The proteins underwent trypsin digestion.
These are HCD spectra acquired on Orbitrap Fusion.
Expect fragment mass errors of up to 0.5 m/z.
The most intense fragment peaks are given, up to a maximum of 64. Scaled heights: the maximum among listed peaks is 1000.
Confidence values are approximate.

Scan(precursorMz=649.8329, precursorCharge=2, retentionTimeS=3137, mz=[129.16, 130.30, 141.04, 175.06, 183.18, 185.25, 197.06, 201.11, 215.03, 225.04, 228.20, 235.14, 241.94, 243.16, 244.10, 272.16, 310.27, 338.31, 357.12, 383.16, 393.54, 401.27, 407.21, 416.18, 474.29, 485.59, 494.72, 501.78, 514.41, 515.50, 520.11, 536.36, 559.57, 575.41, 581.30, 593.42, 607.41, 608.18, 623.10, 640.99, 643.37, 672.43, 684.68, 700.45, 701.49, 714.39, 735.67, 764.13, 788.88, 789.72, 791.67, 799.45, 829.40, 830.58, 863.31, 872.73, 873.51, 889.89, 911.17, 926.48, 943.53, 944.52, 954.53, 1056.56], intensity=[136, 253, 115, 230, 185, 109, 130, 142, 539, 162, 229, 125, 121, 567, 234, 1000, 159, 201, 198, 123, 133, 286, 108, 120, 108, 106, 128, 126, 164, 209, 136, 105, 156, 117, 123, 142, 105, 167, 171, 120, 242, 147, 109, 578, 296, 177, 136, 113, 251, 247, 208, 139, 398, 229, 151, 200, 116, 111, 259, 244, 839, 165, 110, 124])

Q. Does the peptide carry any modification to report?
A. No.

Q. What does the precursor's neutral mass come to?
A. The expression (m/z − 1.00728) × 2 evaluates to 1297.651 Da.

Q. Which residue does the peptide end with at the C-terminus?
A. It is arginine (R).

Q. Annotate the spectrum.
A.
ion	m/z
y1	175.06
a2	215.03
b2	243.16
y2	272.16
b3-H2O	338.31
y3	401.27
y4	514.41
b5-H2O	581.30
precursor-H2O 2+	640.99
y5	643.37
y6	700.45
y6 iso1	701.49
y7	829.40
y7 iso1	830.58
y8-NH3	926.48
y8	943.53
y8 iso1	944.52
y9	1056.56

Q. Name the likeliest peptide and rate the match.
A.
- ELINEGELEPR | secure

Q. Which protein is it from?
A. GntR family transcriptional regulator (KEC54_26610, A0AAX3WPL5), residues 25 to 35 (shared; other genes: 2).

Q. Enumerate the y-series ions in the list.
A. y1, y2, y3, y4, y5, y6, y7, y8 and y9.